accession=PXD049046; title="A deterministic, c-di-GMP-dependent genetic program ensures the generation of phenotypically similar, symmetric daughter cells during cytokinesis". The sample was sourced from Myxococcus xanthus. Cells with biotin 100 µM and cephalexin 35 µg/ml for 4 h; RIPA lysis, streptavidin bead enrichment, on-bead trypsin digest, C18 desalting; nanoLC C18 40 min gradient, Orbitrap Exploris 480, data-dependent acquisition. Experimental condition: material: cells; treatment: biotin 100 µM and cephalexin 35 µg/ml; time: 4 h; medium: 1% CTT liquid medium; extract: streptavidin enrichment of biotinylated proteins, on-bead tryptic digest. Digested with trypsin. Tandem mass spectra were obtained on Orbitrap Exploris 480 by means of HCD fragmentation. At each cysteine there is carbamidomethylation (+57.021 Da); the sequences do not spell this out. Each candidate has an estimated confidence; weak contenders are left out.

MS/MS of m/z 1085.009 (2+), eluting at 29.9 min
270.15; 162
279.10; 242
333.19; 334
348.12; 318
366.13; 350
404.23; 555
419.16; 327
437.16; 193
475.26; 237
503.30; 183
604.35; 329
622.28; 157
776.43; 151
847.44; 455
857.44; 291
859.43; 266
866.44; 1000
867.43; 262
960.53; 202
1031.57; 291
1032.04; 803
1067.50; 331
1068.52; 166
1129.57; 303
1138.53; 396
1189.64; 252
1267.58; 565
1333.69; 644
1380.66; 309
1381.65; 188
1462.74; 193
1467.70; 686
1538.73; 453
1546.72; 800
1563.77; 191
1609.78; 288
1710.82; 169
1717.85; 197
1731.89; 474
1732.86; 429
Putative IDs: {"IQ[Deamidated]DTTAASLEACMSTIAGTAR": "90%"}
Formula: C87H149N25O35S2
Theoretical neutral mass: 2168.0089 Da
Explained intensity: 29%
Backbone bonds with an ion: 11 of 20
Source protein: Large ribosomal subunit protein uL11 (rplK, Q1D7U7)
Protein's organism: Myxococcus xanthus
Neutral mass: 2168.003 Da
Order taken from the database: I1-T4, C12-M13, S14-I16, G18-R21
Annotated peaks: 1467.70 is y14, 1267.58 is y12, 404.23 is y4, 1538.73 is y15, 1138.53 is y11, 1067.50 is y10, 1380.66 is y13, 1609.78 is y16, 475.26 is y5, 1710.82 is y17, 776.43 is y8